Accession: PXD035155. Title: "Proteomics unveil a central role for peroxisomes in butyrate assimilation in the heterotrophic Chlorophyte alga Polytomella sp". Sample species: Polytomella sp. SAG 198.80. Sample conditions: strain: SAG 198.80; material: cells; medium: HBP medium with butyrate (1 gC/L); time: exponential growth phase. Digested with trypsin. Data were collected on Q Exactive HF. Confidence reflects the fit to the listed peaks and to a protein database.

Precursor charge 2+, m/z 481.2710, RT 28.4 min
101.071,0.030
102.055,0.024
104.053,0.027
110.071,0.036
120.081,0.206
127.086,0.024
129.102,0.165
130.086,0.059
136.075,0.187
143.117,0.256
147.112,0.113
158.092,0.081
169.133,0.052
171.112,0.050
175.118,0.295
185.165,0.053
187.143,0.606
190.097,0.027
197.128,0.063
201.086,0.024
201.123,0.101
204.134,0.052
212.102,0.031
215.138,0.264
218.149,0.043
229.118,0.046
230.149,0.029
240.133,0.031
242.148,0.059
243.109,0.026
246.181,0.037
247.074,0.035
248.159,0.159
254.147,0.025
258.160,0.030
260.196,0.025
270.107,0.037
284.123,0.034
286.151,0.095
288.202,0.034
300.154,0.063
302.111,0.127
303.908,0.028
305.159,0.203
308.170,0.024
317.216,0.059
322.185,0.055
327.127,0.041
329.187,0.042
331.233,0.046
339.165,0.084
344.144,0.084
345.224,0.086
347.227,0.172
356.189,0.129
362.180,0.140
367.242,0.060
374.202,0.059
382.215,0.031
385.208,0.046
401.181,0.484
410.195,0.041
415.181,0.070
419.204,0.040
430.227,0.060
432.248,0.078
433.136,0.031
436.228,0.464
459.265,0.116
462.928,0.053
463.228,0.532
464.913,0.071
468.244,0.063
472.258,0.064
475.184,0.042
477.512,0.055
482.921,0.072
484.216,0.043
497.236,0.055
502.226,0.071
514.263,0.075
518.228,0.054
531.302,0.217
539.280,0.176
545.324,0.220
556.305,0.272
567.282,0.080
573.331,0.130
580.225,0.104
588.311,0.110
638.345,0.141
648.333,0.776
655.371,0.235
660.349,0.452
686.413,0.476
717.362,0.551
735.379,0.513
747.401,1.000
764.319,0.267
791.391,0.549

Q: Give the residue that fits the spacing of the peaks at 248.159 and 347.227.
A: The residue matching the gap of 99.068 is valine (V), residue mass 99.068.

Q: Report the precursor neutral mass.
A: From (m/z − 1.00728) × 2 we get 960.527 Da.

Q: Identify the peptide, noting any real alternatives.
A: TLVWDVTK (good, 90%)

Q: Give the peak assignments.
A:
- 147.112: y1
- 248.159: y2
- 347.227: y3
- 648.333: y5
- 747.401: y6
- 374.202: y6++
- 215.138: b2
- 129.102: y1-H2O
- 130.086: y1-NH3
- 230.149: y2-H2O
- 197.128: b2-H2O
- 187.143: a2
- 401.181: int VWD
- 502.226: int WDVT
- 514.263: int LVWD

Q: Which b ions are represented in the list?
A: b2.

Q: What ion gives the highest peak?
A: That's y6 at m/z 747.401, in other words the last 6 residues (VWDVTK), charge 1+.

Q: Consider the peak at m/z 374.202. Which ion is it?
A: At m/z 374.202 the ion is y6++, which denotes the last 6 residues (VWDVTK), charge 2+.